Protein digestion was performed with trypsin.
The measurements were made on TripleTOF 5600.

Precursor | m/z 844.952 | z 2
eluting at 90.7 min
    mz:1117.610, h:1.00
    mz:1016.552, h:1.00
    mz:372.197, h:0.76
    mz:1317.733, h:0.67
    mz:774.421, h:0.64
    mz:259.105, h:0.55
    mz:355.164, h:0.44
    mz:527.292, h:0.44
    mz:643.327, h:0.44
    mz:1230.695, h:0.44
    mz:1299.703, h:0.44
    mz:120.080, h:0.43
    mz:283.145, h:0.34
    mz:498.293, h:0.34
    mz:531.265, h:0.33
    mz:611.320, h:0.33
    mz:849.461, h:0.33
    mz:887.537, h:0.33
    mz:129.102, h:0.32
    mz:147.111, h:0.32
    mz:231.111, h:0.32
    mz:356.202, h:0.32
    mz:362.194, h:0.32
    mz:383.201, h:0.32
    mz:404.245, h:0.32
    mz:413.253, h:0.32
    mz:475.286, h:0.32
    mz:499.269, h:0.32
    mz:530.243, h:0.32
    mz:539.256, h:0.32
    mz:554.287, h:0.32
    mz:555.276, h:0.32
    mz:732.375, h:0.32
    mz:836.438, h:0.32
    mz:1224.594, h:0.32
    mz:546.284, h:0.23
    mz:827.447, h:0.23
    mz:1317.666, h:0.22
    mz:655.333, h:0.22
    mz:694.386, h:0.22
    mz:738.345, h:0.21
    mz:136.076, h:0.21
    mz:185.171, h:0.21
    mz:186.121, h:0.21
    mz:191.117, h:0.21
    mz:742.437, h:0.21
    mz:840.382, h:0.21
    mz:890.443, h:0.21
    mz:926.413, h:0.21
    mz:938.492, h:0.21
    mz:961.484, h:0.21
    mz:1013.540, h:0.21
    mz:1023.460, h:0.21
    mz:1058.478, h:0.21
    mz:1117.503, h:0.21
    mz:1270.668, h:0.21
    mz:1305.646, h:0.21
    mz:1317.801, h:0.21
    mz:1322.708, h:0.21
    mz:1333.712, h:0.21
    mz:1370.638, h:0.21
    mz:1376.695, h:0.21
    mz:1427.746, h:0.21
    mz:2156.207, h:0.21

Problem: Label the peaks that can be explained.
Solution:
1117.610 → y10
1016.552 → y9
1317.733 → y12
774.421 → y7
259.105 → b3
355.164 → b4-NH3
1230.695 → y11
1299.703 → y12-H2O
887.537 → y8
129.102 → y1-H2O
147.111 → y1
231.111 → a3
475.286 → y4
554.287 → b6-H2O
555.276 → b6-NH3
836.438 → p-NH3++
655.333 → b7-H2O

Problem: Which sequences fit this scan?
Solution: SGNLSLTELADIITNK
Conf.: 0.99
Other possibilities: none close

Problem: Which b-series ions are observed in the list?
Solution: b3.

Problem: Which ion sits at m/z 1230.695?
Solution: At m/z 1230.695 the ion is y11, which denotes the last 11 residues (LTELADIITNK), charge 1+.

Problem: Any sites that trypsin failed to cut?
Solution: Zero.